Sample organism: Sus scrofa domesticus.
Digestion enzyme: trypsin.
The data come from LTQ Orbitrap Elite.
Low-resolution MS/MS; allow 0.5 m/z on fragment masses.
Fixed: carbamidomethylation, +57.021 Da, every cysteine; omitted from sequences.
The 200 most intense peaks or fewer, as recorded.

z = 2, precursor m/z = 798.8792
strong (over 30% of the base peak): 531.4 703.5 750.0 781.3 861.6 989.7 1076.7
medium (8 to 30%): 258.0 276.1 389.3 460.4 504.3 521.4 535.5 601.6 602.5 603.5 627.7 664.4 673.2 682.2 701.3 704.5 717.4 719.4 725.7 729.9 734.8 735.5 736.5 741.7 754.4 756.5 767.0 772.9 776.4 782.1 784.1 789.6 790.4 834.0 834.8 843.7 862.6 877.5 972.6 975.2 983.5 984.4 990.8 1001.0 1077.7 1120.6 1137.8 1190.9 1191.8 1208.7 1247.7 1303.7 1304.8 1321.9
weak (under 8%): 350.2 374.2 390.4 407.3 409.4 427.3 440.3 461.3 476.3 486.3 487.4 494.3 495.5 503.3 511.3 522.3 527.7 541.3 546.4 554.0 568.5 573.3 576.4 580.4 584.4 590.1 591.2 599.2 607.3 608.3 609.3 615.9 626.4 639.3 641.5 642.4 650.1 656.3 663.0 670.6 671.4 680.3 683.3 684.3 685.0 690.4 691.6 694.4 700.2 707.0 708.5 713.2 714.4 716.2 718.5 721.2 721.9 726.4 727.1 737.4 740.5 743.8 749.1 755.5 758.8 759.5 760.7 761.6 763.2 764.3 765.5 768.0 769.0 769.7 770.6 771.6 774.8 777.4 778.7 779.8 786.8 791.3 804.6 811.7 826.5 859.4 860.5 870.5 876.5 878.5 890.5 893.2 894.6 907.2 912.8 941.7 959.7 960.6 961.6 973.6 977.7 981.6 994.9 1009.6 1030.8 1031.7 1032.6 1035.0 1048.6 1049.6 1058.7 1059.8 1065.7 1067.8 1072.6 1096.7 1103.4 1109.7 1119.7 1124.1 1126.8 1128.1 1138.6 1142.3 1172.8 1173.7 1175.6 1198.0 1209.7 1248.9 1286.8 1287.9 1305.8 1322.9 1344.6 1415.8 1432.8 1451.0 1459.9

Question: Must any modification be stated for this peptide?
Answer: None to report.

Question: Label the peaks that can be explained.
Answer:
y_4 460.4
y_5 +A 531.4
y_6 +A 602.5
y_7 +T 703.5
y_8 +T 804.6
y_9 +G 861.6
y_10 +Q 989.7
y_11 +S 1076.7
y_13 +GN 1247.7
y_14²⁺ +D 682.2
y_15²⁺ +S 725.7
b_3 +FSD 350.2
b_4 +G 407.3
b_5 +N 521.4
b_13 1208.7
y_6-H2O 584.4
y_10-NH3 972.6
y_12-NH3 1173.7
b_5-H2O 503.3
b_5-NH3 504.3
b_7-NH3 719.4
b_8-NH3 776.4
b_9-H2O 876.5
b_9-NH3 877.5
b_11-H2O 1048.6
b_12-NH3 1120.6
b_14-H2O 1303.7
a_6 580.4
b_4-H2O or y_3 389.3
y_4 isotope 461.3
b_5 isotope 522.3
y_6 isotope 603.5
y_7 isotope 704.5
b_8-NH3 isotope 777.4
y_9 isotope 862.6
b_9-NH3 isotope 878.5
y_10-NH3 isotope 973.6
y_10 isotope 990.8
y_11 isotope 1077.7
b_13 isotope 1209.7
y_13 isotope 1248.9
b_14-H2O isotope 1304.8

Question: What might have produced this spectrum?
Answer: FSDGNSQGTTAAAIEK
Conf.: 99%

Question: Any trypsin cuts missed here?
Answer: None.

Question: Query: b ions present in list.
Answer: b3, b4, b5 and b13.

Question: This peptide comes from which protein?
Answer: Collagen alpha-1(VI) chain (A0A480QX91), residues 1063 to 1078; the same sequence is also encoded elsewhere (other genes: 6).